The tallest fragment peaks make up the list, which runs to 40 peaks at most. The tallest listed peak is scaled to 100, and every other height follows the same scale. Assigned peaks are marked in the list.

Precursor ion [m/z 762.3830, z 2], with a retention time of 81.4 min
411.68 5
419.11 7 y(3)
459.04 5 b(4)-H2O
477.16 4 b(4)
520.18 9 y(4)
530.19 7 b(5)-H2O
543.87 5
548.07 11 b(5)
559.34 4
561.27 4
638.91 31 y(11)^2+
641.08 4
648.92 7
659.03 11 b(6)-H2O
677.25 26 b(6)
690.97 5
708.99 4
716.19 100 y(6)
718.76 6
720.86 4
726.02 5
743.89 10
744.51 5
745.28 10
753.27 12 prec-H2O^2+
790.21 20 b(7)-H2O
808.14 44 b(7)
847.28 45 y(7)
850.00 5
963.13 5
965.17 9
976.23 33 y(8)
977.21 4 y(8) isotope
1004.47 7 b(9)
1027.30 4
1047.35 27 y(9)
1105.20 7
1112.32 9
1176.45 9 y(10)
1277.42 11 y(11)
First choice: FVTEAEMPVTMIR 99%
PTMs: none
Matched intensity: 79%
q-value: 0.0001
Neutral mass: 1522.751 Da

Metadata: Enzyme used for proteolysis: trypsin. Instrument: Orbitrap Fusion Lumos; fragmentation: CID. Fragments were measured at unit resolution, so match them within 0.5 m/z.